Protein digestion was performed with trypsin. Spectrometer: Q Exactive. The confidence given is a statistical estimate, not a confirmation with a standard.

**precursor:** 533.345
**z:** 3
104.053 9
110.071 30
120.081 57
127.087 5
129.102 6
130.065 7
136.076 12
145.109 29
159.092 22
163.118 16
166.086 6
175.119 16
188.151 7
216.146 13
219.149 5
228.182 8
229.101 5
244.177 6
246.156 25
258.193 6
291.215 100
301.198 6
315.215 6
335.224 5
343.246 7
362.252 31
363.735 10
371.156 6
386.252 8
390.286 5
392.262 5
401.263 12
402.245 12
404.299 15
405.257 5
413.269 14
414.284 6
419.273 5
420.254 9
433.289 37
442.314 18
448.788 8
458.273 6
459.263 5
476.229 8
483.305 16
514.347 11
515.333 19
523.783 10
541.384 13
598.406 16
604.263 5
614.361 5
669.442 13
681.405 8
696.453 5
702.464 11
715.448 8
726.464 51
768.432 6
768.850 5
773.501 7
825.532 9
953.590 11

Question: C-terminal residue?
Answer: K (lysine).

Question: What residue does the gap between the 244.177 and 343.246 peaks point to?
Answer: It works out to 99.069, which fits valine (V) (residue mass 99.068).

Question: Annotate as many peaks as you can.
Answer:
mz,ion
145.109,whole tag
244.177,b1
291.215,y1
343.246,b2
362.252,y2
433.289,y3
442.314,b3
514.347,y4-H2O
515.333,y4-NH3
541.384,b4
598.406,b5
669.442,b6
702.464,y6
726.464,b7
773.501,y7
825.532,b8
953.590,b10

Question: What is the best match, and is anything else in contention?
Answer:
#1 (itraq4)-VVVVGAGVAGLVAAK(itraq4) [confident, 99%]